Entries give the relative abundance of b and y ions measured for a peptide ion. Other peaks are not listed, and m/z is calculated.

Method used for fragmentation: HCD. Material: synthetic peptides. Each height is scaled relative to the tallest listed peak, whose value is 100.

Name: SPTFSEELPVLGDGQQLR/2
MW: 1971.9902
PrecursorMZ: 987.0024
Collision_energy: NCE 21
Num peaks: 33
175.119 5 y(1)+
185.092 1 b(2)+
286.140 2 b(3)+
288.203 2 y(2)+
416.262 2 y(3)+
433.208 5 b(4)+
520.240 4 b(5)+
544.320 1 y(4)+
601.342 8 y(5)+
649.283 5 b(6)+
716.369 4 y(6)+
770.902 1 y(14)++
773.390 25 y(7)+
778.325 17 b(7)+
844.436 2 y(15)++
886.474 15 y(8)+
891.409 58 b(8)+
894.960 3 y(16)++
943.486 2 y(17)++
1082.595 100 y(10)+
1087.531 11 b(10)+
1195.679 15 y(11)+
1200.615 13 b(11)+
1257.636 2 b(12)+
1324.722 7 y(12)+
1372.663 3 b(13)+
1453.765 4 y(13)+
1540.797 7 y(14)+
1557.743 1 b(15)+
1685.802 1 b(16)+
1687.865 1 y(15)+
1788.913 1 y(16)+
1798.886 2 b(17)+

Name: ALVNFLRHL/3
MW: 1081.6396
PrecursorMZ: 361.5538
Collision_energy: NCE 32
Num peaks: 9
132.102 7 y(1)+
185.128 17 b(2)+
269.161 26 y(2)+
400.232 14 y(6)++
425.262 25 y(3)+
449.767 9 y(7)++
538.346 37 y(4)+
685.414 67 y(5)+
799.457 100 y(6)+

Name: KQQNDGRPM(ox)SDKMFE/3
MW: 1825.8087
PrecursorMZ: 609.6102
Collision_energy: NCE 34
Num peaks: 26
148.060 63 y(1)+
257.161 17 b(2)+
295.129 100 y(2)+
385.219 5 b(3)+
414.210 7 b(7)++
426.169 7 y(3)+
499.262 2 b(4)+
500.709 5 y(8)++
536.254 8 b(9)++
554.264 6 y(4)+
607.271 26 y(10)++
614.289 25 b(5)+
637.283 25 b(11)++
664.784 6 y(11)++
671.311 5 b(6)+
701.331 38 b(12)++
721.806 12 y(12)++
756.323 2 y(6)+
766.851 17 b(13)++
785.835 13 y(13)++
827.412 3 b(7)+
840.385 3 b(14)++
849.864 12 y(14)++
1000.411 5 y(8)+
1071.500 2 b(9)+
1273.559 2 b(11)+

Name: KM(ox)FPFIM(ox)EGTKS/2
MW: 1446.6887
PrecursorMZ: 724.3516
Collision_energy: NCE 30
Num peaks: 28
106.050 2 y(1)+
234.145 70 y(2)+
276.138 67 b(2)+
335.193 11 y(3)+
392.214 35 y(4)+
423.206 60 b(3)+
464.227 4 b(7)++
464.726 4 y(8)++
513.252 21 y(9)++
520.259 5 b(4)+
521.257 25 y(5)+
528.748 2 b(8)++
557.259 2 b(9)++
586.786 12 y(10)++
607.783 2 b(10)++
667.327 12 b(5)+
668.292 41 y(6)+
671.830 6 b(11)++
780.411 25 b(6)+
781.376 26 y(7)+
927.447 7 b(7)+
928.444 18 y(8)+
1025.497 100 y(9)+
1056.489 5 b(8)+
1113.511 5 b(9)+
1172.566 48 y(10)+
1214.558 11 b(10)+
1319.601 7 y(11)+

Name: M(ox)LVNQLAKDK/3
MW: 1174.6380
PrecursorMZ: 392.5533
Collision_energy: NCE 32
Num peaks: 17
147.113 36 y(1)+
195.621 1 y(3)++
231.140 12 y(4)++
261.127 16 b(2)+
262.140 74 y(2)+
287.682 4 y(5)++
360.195 20 b(3)+
390.235 30 y(3)+
408.732 16 y(7)++
458.267 11 y(8)++
461.272 100 y(4)+
474.238 6 b(4)+
514.809 2 y(9)++
574.356 32 y(5)+
602.297 6 b(5)+
702.414 6 y(6)+
816.457 12 y(7)+

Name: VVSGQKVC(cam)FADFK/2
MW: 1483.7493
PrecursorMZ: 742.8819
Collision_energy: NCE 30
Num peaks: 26
147.113 34 y(1)+
199.144 36 b(2)+
286.176 8 b(3)+
294.181 100 y(2)+
409.208 14 y(3)+
471.256 7 b(5)+
480.245 10 y(4)+
507.758 6 y(8)++
596.295 3 b(11)++
599.351 5 b(6)+
600.298 10 y(10)++
627.314 10 y(5)+
643.814 97 y(11)++
693.348 35 y(12)++
698.420 18 b(7)+
787.344 29 y(6)+
858.450 4 b(8)+
886.413 38 y(7)+
1005.519 8 b(9)+
1014.508 24 y(8)+
1076.556 5 b(10)+
1142.566 3 y(9)+
1191.583 39 b(11)+
1199.588 15 y(10)+
1286.620 51 y(11)+
1338.651 7 b(12)+

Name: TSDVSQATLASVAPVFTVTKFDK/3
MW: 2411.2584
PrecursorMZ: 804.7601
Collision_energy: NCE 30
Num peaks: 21
147.113 14 y(1)+
189.087 17 b(2)+
304.114 68 b(3)+
403.182 19 b(4)+
409.208 7 y(3)+
490.214 7 b(5)+
591.332 47 y(10)++
626.850 13 y(11)++
638.351 12 y(5)+
719.901 8 y(13)++
755.419 26 y(14)++
838.467 17 y(7)+
862.485 27 y(16)++
898.004 28 y(17)++
985.535 25 y(8)+
1005.549 43 y(19)++
1181.656 100 y(10)+
1252.694 57 y(11)+
1351.762 14 y(12)+
1438.794 24 y(13)+
1509.831 15 y(14)+

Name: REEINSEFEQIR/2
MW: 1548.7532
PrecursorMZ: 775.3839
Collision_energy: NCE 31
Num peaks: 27
175.119 100 y(1)+
286.151 17 b(2)+
288.203 11 y(2)+
365.180 1 b(6)++
415.194 38 b(3)+
416.262 55 y(3)+
429.701 3 b(7)++
503.235 5 b(8)++
528.278 16 b(4)+
545.304 10 y(4)+
567.757 7 b(9)++
631.786 5 b(10)++
642.321 17 b(5)+
688.328 3 b(11)++
692.373 44 y(5)+
729.353 11 b(6)+
821.415 7 y(6)+
858.395 59 b(7)+
908.447 12 y(7)+
1005.464 24 b(8)+
1022.490 17 y(8)+
1134.506 45 b(9)+
1135.574 38 y(9)+
1262.565 28 b(10)+
1264.617 17 y(10)+
1375.649 23 b(11)+
1393.659 23 y(11)+

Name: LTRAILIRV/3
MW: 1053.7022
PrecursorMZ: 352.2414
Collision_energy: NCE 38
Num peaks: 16
118.086 7 y(1)+
186.124 7 b(3)++
215.139 12 b(2)+
221.642 2 b(4)++
274.187 31 y(2)+
371.240 100 b(3)+
387.271 94 y(3)+
391.268 3 b(7)++
420.793 11 y(7)++
442.277 97 b(4)+
471.316 39 y(8)++
500.355 84 y(4)+
555.361 93 b(5)+
613.440 20 y(5)+
668.445 23 b(6)+
684.477 47 y(6)+

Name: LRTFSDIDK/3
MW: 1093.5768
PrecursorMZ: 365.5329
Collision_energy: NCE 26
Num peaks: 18
135.600 1 b(2)++
147.113 41 y(1)+
186.124 1 b(3)++
188.116 4 y(3)++
262.140 100 y(2)+
270.192 29 b(2)+
289.145 3 y(5)++
303.174 10 b(5)++
360.687 1 b(6)++
371.240 47 b(3)+
375.224 60 y(3)+
490.251 63 y(4)+
491.254 31 y(8)++
518.309 57 b(4)+
577.283 65 y(5)+
605.341 13 b(5)+
720.367 35 b(6)+
724.351 1 y(6)+